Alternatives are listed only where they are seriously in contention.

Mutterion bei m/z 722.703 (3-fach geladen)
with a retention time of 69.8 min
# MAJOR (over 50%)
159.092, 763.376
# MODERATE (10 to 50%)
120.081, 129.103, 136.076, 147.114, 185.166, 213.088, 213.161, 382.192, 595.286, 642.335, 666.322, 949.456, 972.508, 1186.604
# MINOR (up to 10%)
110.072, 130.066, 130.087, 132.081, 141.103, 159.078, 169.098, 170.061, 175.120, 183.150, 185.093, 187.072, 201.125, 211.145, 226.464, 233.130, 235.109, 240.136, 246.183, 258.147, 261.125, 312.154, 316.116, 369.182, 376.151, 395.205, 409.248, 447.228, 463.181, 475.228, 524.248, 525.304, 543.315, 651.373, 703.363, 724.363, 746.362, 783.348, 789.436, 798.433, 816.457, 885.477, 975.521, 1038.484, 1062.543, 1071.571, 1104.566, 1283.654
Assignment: VLATSAVFGEEIWPAAEYGR
Chance of being right: 70%
Other possibilities: VIATSAVFGEEIWPAAEYGR (30%)
Leucine and isoleucine cannot be told apart here.
Ion assignments (first sequence): {"y1 +R": 175.120, "y3 +YG": 395.205, "y4 +E": 524.248, "y5 +A": 595.286, "y6 +A": 666.322, "y7 +P": 763.376, "y7 2+": 382.192, "y8 +W": 949.456, "y8 2+": 475.228, "y9 +I": 1062.543, "b2 +VL": 213.161, "b6": 543.315, "b10": 975.521, "b11 +E": 1104.566, "b6-H2O": 525.304, "a2": 185.166, "internal PA-CO": 141.103, "internal SA": 159.078, "internal PA": 169.098, "internal GE": 187.072, "internal PAA": 240.136, "internal SAV": 258.147, "internal GEE": 316.116, "internal FGEE": 463.181, "immonium F": 120.081, "immonium Y": 136.076, "immonium W": 159.092}

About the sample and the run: Proteins were subjected to digestion with trypsin. Acquired with HCD fragmentation.